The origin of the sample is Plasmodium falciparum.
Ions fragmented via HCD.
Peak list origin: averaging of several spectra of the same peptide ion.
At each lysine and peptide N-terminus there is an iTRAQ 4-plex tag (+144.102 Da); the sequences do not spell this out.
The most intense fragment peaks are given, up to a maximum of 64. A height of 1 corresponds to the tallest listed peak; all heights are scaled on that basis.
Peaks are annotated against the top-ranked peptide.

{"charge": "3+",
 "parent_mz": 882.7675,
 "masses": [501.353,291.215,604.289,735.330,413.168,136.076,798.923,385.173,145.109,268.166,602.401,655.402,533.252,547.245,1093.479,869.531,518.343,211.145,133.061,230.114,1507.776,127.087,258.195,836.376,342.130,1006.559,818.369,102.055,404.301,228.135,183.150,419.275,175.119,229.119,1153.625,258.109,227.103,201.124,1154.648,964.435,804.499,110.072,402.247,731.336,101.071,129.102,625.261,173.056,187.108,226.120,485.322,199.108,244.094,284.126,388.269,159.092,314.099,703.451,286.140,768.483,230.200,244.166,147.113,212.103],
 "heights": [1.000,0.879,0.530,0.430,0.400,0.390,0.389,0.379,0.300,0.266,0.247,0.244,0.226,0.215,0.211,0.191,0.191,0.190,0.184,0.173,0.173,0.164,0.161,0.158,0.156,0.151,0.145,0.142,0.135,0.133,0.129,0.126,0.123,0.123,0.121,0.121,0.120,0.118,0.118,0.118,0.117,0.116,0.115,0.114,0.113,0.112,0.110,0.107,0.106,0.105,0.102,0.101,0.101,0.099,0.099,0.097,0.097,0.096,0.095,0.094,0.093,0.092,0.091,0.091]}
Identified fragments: 291.215 is y1 | 404.301 is y2 | 501.353 is y3 | 602.401 is y4 | 703.451 is y5 | 804.499 is y6 | 1006.559 is y8 | 1153.625 is y9 | 533.252 is b3 | 604.289 is b4 | 735.330 is b5 | 836.376 is b6 | 964.435 is b7 | 1093.479 is b8 | 818.369 is b6-H2O | 101.071 is Q immonium | 102.055 is E immonium | 145.109 is tag ion | 1154.648 is y9 iso1
Putative peptide: MQEAMTQEVSDVFSDTTTPIK (confidence 0.99)
Modifications: only the fixed ones | Chemical formula: C107[13C]6H184N26[15N]2O40S2 | Calculated mass: 2645.2808 Da | Order not fixed by the main ion series: M1-E3, V9-V12, S14-D15